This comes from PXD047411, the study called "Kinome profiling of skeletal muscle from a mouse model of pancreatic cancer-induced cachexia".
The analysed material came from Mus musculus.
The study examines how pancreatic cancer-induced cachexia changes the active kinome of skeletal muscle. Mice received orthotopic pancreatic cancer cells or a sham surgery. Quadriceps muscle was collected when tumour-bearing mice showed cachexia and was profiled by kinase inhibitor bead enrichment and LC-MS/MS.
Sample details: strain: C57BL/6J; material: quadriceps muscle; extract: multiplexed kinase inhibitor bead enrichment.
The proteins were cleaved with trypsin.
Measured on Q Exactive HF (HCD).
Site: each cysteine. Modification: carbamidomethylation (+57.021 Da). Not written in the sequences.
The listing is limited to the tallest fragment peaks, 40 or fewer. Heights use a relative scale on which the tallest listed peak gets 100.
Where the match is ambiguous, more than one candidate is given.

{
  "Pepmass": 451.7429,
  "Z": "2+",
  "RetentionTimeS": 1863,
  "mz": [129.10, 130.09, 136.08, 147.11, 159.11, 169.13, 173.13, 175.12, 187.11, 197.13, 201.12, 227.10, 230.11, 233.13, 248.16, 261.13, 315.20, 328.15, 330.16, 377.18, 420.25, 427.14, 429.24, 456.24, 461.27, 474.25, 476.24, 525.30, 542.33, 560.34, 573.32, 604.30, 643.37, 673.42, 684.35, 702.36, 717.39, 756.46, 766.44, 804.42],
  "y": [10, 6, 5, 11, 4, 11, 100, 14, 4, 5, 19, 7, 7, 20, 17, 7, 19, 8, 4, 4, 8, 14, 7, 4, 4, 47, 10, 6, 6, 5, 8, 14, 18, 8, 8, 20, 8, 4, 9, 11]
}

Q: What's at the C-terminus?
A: Lysine [K].

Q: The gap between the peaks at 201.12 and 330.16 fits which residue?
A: It works out to 129.04, which fits glutamate (E) (residue mass 129.04).

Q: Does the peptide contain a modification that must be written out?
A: No, nothing to report.

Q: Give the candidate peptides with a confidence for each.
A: SIEVPETK
ID confidence: very high

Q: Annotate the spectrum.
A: 129.10 y(1)-H2O | 130.09 y(1)-NH3 | 147.11 y(1) | 169.13 internal-VP-CO | 173.13 a(2) | 197.13 internal-VP | 201.12 b(2) | 227.10 internal-PE | 248.16 y(2) | 328.15 internal-PET | 330.16 b(3) | 456.24 y(4)-H2O | 474.25 y(4) | 573.32 y(5) | 684.35 y(6)-H2O | 702.36 y(6)

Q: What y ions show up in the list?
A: y1, y2, y4, y5 and y6.

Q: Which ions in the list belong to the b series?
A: b2 and b3.

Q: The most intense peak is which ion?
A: You are looking at a(2) at m/z 173.13, which corresponds to the first 2 residues (SI), charge 1+, minus CO.